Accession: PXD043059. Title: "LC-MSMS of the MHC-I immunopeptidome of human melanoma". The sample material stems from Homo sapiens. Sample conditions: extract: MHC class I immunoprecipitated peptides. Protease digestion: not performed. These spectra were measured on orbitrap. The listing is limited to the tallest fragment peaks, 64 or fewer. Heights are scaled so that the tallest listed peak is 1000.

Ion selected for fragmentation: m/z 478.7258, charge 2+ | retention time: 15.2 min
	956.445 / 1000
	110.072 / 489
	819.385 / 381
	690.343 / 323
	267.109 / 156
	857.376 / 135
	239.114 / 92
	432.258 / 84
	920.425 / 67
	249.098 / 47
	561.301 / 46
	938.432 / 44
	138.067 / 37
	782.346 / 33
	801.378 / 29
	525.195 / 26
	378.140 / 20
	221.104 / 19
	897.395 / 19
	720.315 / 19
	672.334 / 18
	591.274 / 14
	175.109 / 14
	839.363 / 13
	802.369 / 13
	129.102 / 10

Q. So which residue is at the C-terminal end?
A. Valine (V)

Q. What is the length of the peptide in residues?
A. The peptide is 8 residues long.

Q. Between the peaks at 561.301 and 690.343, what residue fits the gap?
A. Gap of 129.042 observed, consistent with residue mass 129.043 for glutamate (E).

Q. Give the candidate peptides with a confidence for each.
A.
* HEEETRGV (secure, 99%)

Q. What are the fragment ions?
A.
175.109 → y2
432.258 → y4
561.301 → y5
690.343 → y6
819.385 → y7
267.109 → b2
525.195 → b4
782.346 → b6
839.363 → b7
672.334 → y6-H2O
801.378 → y7-H2O
249.098 → b2-H2O
378.140 → b3-H2O
239.114 → a2
956.445 → parent
110.072 → immonium H

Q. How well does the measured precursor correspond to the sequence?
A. By calculation the m/z is 478.7252, which means an error of +1.2 ppm.

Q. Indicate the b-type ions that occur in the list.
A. b2, b4, b6 and b7.